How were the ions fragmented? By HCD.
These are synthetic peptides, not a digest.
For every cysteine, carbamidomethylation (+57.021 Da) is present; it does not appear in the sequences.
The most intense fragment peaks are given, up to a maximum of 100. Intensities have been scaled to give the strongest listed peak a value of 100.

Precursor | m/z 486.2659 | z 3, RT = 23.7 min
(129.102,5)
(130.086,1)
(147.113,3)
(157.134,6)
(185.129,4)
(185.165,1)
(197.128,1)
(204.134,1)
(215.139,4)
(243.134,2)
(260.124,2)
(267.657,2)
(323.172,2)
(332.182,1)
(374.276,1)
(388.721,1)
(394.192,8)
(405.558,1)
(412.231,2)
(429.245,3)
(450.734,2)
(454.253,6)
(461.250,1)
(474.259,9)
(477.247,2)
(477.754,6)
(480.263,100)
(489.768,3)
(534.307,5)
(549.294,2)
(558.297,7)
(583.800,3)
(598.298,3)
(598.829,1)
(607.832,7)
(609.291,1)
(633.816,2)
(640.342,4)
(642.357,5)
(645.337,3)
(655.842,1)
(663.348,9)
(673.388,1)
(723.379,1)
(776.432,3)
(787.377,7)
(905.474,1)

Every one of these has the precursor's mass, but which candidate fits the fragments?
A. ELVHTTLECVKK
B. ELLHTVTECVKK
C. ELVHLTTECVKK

The answer is A.

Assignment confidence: very high
Assignments:
mz,ion
147.11,y1
374.28,y3
534.31,y4
267.66,y4++
663.35,y5
332.18,y5++
776.43,y6
388.72,y6++
489.77,y8++
558.30,y9++
607.83,y10++
405.56,y10+++
243.13,b2
655.84,b11++
129.10,y1-H2O
130.09,y1-NH3
645.34,y5-H2O
323.17,y5-H2O++
549.29,y9-H2O++
598.83,y10-H2O++
461.25,b4-H2O
905.47,b8-H2O
215.14,a2
480.26,prec-H2O+++